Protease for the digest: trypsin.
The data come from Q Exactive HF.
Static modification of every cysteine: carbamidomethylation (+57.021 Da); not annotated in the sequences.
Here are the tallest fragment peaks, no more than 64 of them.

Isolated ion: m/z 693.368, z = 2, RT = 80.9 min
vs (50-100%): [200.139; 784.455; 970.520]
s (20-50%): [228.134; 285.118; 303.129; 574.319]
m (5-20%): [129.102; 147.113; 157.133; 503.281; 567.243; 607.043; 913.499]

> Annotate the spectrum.
129.102 [y1-H2O+], 147.113 [y1+], 200.139 [internal NL-CO], 228.134 [internal NL], 285.118 [b3-H2O+], 303.129 [b3+], 503.281 [y4+], 574.319 [y5+], 784.455 [y7+], 913.499 [y8+], 970.520 [y9+]

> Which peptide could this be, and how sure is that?
STNLGEPIALNEK (confidence 0.99)

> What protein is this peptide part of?
Septum site-determining protein MinD (minD, B9LA89, Nautilia profundicola), residues 218 to 230.

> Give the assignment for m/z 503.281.
m/z 503.281 is due to y4+, that is, the last 4 residues (LNEK), charge 1+.

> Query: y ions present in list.
y1, y4, y5, y7, y8 and y9.

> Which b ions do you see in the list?
b3.